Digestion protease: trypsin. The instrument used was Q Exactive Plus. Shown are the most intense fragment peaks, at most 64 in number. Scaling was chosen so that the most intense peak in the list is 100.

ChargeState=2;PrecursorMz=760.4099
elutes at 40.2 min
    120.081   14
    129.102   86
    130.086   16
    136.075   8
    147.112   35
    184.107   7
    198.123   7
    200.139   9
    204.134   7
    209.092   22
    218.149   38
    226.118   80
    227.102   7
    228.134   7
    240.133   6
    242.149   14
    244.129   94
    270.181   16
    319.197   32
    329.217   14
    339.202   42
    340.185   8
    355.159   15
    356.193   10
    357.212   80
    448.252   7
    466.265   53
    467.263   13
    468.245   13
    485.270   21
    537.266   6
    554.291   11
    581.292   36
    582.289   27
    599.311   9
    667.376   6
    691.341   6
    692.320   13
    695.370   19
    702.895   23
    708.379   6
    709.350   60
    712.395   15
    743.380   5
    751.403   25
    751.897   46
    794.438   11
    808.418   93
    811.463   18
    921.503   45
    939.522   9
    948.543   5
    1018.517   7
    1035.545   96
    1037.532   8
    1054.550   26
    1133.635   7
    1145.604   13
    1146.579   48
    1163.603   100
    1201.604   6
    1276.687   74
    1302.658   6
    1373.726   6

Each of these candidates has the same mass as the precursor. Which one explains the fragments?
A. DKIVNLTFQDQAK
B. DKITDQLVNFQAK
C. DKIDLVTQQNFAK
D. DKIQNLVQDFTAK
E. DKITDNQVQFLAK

D fits best.

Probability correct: 99%
Ion assignments:
| m/z | ion |
|---|---|
| 120.081 | immonium F |
| 129.102 | y1-18 |
| 130.086 | y1-17 |
| 147.112 | y1 |
| 200.139 | y2-18 |
| 218.149 | y2 |
| 226.118 | b2-18 |
| 227.102 | b2-17 |
| 228.134 | internal NL |
| 242.149 | internal IQ |
| 244.129 | b2 |
| 319.197 | y3 |
| 329.217 | a3 |
| 339.202 | b3-18 |
| 340.185 | b3-17 |
| 356.193 | internal IQN |
| 357.212 | b3 |
| 448.252 | y4-18 |
| 466.265 | y4 |
| 467.263 | b4-18 |
| 468.245 | b4-17 |
| 485.270 | b4 |
| 581.292 | y5 |
| 582.289 | b5-17 |
| 599.311 | b5 |
| 691.341 | y6-18 |
| 692.320 | y6-17 |
| 695.370 | b6-17 |
| 702.895 | y12(2+) |
| 709.350 | y6 |
| 712.395 | b6 |
| 751.403 | precursor-18(2+) |
| 751.897 | precursor-17(2+) |
| 794.438 | b7-17 |
| 808.418 | y7 |
| 811.463 | b7 |
| 921.503 | y8 |
| 939.522 | b8 |
| 1018.517 | y9-17 |
| 1035.545 | y9 |
| 1037.532 | b9-17 |
| 1054.550 | b9 |
| 1146.579 | y10-17 |
| 1163.603 | y10 |
| 1276.687 | y11 |
| 1302.658 | b11 |